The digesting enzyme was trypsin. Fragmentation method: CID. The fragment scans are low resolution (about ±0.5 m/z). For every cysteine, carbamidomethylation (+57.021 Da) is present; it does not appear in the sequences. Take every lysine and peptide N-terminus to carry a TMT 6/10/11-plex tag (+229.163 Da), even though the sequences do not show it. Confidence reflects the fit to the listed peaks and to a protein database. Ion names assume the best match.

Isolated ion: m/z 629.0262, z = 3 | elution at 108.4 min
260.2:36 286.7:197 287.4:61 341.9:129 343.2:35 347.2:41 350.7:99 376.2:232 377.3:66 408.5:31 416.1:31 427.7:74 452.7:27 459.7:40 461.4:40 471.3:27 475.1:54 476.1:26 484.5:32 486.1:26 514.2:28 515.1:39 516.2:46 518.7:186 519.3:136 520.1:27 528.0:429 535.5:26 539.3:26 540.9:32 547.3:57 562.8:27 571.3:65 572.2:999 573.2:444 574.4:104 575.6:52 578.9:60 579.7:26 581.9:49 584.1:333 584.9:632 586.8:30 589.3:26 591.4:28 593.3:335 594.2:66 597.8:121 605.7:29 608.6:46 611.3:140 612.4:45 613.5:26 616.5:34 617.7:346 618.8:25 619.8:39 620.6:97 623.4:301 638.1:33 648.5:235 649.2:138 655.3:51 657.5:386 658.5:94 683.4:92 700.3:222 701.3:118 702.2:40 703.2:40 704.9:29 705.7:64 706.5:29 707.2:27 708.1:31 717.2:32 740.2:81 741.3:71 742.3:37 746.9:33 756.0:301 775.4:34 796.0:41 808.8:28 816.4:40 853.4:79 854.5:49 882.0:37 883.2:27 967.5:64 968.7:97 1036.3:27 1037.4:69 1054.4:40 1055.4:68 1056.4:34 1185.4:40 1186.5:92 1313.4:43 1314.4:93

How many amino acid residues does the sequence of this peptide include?
14 amino acid residues.

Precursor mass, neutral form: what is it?
1884.057 Da, found by subtracting 1.00728 from the m/z and multiplying the difference by 3.

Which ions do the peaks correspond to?
ion	m/z
y3++	286.7
y4++	350.7
y1+	376.2
y1+ 13C	377.3
b9-H2O++	518.7
b9++	528.0
y3+	572.2
b10++	593.3
b5+	611.3
b5+ 13C	612.4
b11-H2O++	648.5
b11++	657.5
y4-NH3+	683.4
y4+	700.3
y4+ 13C	701.3
b6+	740.2
b7+	853.4
b7+ 13C	854.5
b8+	967.5
b9+	1054.4
b10+	1185.4

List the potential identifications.
GPAGVELNSMQPVK
P(correct): 0.99

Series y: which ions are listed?
y1, y3 and y4.

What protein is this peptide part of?
Solute carrier family 2, facilitated glucose transporter member 3 (Slc2a3, P32037, Mus musculus), residues 474 to 487.

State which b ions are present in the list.
b5, b6, b7, b8, b9, b10 and b11.

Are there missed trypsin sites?
Zero.